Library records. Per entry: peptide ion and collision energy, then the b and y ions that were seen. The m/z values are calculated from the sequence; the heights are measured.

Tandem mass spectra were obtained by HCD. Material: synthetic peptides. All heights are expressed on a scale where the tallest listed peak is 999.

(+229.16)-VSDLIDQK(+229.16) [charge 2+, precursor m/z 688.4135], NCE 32
329.239 (410) [b1]
376.276 (210) [y1]
416.271 (100) [b2]
504.334 (999) [y2]
531.298 (679) [b3]
619.361 (240) [y3]
644.382 (200) [b4]
732.445 (140) [y4]
757.466 (170) [b5]
845.529 (370) [y5]
872.493 (649) [b6]
960.556 (60) [y6]
1000.551 (50) [b7]
1047.588 (280) [y7]

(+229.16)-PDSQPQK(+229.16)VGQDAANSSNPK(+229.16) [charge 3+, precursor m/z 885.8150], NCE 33
376.276 (180) [y1]
442.250 (579) [b2]
473.328 (999) [y2]
529.282 (160) [b3]
587.371 (100) [y3]
620.359 (230) [b7 2+]
657.341 (360) [b4]
669.893 (100) [b8 2+]
674.403 (90) [y4]
698.403 (40) [b9 2+]
754.393 (30) [b5]
761.435 (150) [y5]
762.433 (110) [b10 2+]
819.946 (270) [b11 2+]
855.465 (80) [b12 2+]
875.478 (90) [y6]
882.452 (90) [b6]
887.497 (20) [y13 2+]
890.983 (30) [b13 2+]
946.516 (70) [y7]
948.005 (40) [b14 2+]
1000.052 (70) [y15 2+]
1017.553 (150) [y8]
1092.058 (40) [b17 2+]
1107.598 (30) [y17 2+]
1132.580 (40) [y9]
1239.710 (60) [b7]
1317.660 (80) [y11]
1338.778 (30) [b8]
1395.800 (10) [b9]
1416.728 (40) [y12]
1638.885 (20) [b11]

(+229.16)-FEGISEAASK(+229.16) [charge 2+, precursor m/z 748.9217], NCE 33
376.276 (679) [y1]
377.239 (939) [b1]
463.308 (769) [y2]
506.281 (999) [b2]
534.345 (509) [y3]
563.303 (579) [b3]
605.382 (569) [y4]
676.387 (500) [b4]
734.425 (230) [y5]
763.419 (210) [b5]
821.457 (549) [y6]
892.461 (310) [b6]
934.541 (90) [y7]
963.498 (240) [b7]
991.562 (380) [y8]
1034.536 (210) [b8]
1120.605 (240) [y9]

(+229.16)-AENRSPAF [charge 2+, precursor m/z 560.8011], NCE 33
166.086 (180) [y1]
237.123 (110) [y2]
301.207 (220) [b1]
334.176 (559) [y3]
350.701 (909) [b4 2+]
394.217 (999) [b5 2+]
421.208 (250) [y4]
430.250 (639) [b2]
478.262 (609) [b7 2+]
544.293 (170) [b3]
691.352 (629) [y6]
820.395 (240) [y7]

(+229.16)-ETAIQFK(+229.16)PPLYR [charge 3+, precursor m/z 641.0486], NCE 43
175.119 (699) [y1]
274.663 (10) [y4 2+]
323.190 (20) [y5 2+]
338.182 (110) [y2]
359.213 (430) [b1]
451.266 (30) [y3]
460.260 (410) [b2]
501.819 (40) [y6 2+]
531.298 (959) [b3]
548.319 (170) [y4]
575.353 (50) [y7 2+]
638.887 (490) [b7 2+]
639.382 (340) [y8 2+]
644.382 (500) [b4]
645.372 (999) [y5]
687.413 (30) [b8 2+]
695.924 (40) [y9 2+]
731.443 (40) [y10 2+]
772.440 (370) [b5]
781.966 (60) [y11 2+]
792.482 (20) [b10 2+]
919.509 (130) [b6]
1002.630 (60) [y6]
1149.698 (80) [y7]
1277.757 (80) [y8]
1390.841 (40) [y9]
1461.878 (10) [y10]

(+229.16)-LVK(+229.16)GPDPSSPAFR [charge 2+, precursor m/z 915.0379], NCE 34
175.119 (90) [y1]
343.254 (70) [b1]
442.323 (60) [b2]
490.277 (40) [y4]
534.845 (90) [b6 2+]
670.403 (10) [b9 2+]
694.380 (10) [y11 2+]
743.914 (30) [y12 2+]
754.448 (20) [b11 2+]
761.394 (999) [y7]
799.581 (80) [b3]
827.982 (20) [b12 2+]
856.602 (30) [b4]
973.474 (10) [y9]
1030.495 (40) [y10]
1068.682 (460) [b6]
1387.753 (20) [y11]
1486.822 (10) [y12]

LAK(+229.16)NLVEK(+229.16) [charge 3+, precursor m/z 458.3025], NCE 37
185.128 (90) [b2]
271.697 (50) [b3 2+]
328.718 (60) [b4 2+]
376.276 (490) [y1]
385.260 (40) [b5 2+]
505.318 (999) [y2]
542.386 (200) [b3]
594.889 (100) [y6 2+]
604.387 (669) [y3]
630.408 (40) [y7 2+]
656.429 (250) [b4]
717.471 (50) [y4]
769.513 (30) [b5]
831.514 (30) [y5]

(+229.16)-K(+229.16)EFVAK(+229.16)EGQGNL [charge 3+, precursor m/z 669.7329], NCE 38
132.102 (77) [y1]
246.145 (134) [y2]
294.218 (211) [b1 2+]
303.166 (38) [y3]
358.739 (999) [b2 2+]
431.225 (19) [y4]
432.273 (922) [b3 2+]
481.807 (692) [b4 2+]
488.246 (38) [y5]
517.326 (288) [b5 2+]
587.428 (154) [b1]
617.289 (19) [y6]
646.364 (19) [y10 2+]
695.955 (403) [b6 2+]
716.471 (134) [b2]
760.476 (327) [b7 2+]
788.987 (269) [b8 2+]
853.016 (307) [b9 2+]
863.539 (134) [b3]
881.527 (192) [b10 2+]
938.548 (134) [b11 2+]
962.608 (134) [b4]
974.547 (154) [y7]
1033.645 (134) [b5]
1045.584 (327) [y8]
1144.652 (96) [y9]
1291.721 (96) [y10]
1420.763 (38) [y11]

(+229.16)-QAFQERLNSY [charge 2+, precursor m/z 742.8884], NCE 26
269.113 (100) [y2]
358.229 (470) [b1]
383.156 (50) [y3]
429.266 (240) [b2]
495.272 (220) [b6 2+]
551.814 (60) [b7 2+]
576.334 (200) [b3]
608.835 (310) [b8 2+]
652.351 (999) [b9 2+]
704.393 (280) [b4]
781.384 (100) [y6]
833.435 (340) [b5]
909.442 (120) [y7]
1056.511 (270) [y8]
1127.548 (579) [y9]

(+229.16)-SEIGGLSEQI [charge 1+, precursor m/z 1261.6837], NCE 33
260.160 (70) [y2]
317.202 (270) [b1]
446.245 (999) [b2]
559.329 (699) [b3]
616.350 (460) [b4]
673.372 (829) [b5]
786.456 (629) [b6]
873.488 (549) [b7]
1002.531 (559) [b8]
1130.589 (539) [b9]

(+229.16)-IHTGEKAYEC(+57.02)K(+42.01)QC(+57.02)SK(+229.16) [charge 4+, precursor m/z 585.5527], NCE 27
232.158 (20) [y2 2+]
312.173 (200) [y3 2+]
376.202 (110) [y4 2+]
376.276 (280) [y1]
377.212 (20) [b8 3+]
448.264 (30) [b6 2+]
461.255 (60) [y5 2+]
463.308 (729) [y2]
483.782 (100) [b7 2+]
530.271 (200) [b11 3+]
541.270 (40) [y6 2+]
565.314 (190) [b8 2+]
567.943 (30) [y11 3+]
572.957 (380) [b12 3+]
620.633 (50) [y13 3+]
623.338 (999) [y3]
626.301 (140) [b13 3+]
629.835 (350) [b9 2+]
687.323 (30) [y8 2+]
709.850 (260) [b10 2+]
751.397 (260) [y4]
786.889 (20) [y10 2+]
794.903 (300) [b11 2+]
858.932 (200) [b12 2+]
921.503 (20) [y5]

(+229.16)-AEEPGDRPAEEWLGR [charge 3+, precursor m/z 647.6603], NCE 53
175.119 (759) [y1]
232.140 (300) [y2]
301.207 (659) [b1]
345.224 (170) [y3]
430.250 (999) [b2]
479.243 (30) [y8 2+]
492.751 (50) [b7 2+]
531.304 (669) [y4]
541.277 (70) [b8 2+]
557.294 (20) [y9 2+]
559.292 (659) [b3]
576.796 (20) [b9 2+]
641.317 (30) [b10 2+]
643.318 (20) [y11 2+]
656.345 (40) [b4]
660.346 (120) [y5]
691.844 (80) [y12 2+]
713.367 (40) [b5]
789.389 (80) [y6]
828.394 (120) [b6]
860.426 (110) [y7]
957.479 (170) [y8]

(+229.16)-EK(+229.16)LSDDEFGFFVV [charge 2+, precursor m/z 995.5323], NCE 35
217.155 (30) [y2]
359.213 (20) [b1]
573.824 (380) [b6 2+]
638.345 (260) [b7 2+]
711.879 (210) [b8 2+]
716.471 (20) [b2]
740.390 (999) [b9 2+]
813.924 (450) [b10 2+]
829.555 (20) [b3]
887.459 (130) [b11 2+]
936.993 (10) [b12 2+]
1031.614 (30) [b5]
1146.641 (50) [b6]
1275.683 (30) [b7]
1422.752 (20) [b8]
1479.773 (40) [b9]
1626.842 (20) [b10]